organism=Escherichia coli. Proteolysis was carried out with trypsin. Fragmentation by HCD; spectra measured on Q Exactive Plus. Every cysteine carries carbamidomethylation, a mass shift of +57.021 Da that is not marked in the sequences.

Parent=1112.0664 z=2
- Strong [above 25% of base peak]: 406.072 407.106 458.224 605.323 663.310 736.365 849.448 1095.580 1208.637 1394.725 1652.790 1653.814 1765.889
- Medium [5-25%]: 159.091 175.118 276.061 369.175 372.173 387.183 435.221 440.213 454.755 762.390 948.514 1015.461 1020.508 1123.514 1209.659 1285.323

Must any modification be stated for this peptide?
None.

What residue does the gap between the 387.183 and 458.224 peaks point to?
The interval measures 71.041 and matches alanine (A), residue mass 71.037.

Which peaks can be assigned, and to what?
435.221  y5
605.323  y7
736.365  y8
849.448  y9
948.514  y10
1095.580  y11
1394.725  y14
762.390  y15^2
1652.790  y16
1765.889  y17
387.183  b4
458.224  b5
1015.461  b10
369.175  b4-18
440.213  b5-18
372.173  int(IEE)

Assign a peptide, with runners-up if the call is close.
DASLAIEEGEIFVIMGLSGSGK
Confidence: 0.99
Other contenders: none

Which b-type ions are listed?
b4, b5 and b10.

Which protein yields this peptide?
Glycine betaine/proline betaine transport system ATP-binding protein ProV (proV, P14175), residues 46 to 67.

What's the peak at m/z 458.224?
m/z 458.224 = b5; the first 5 residues (DASLA), charge 1+.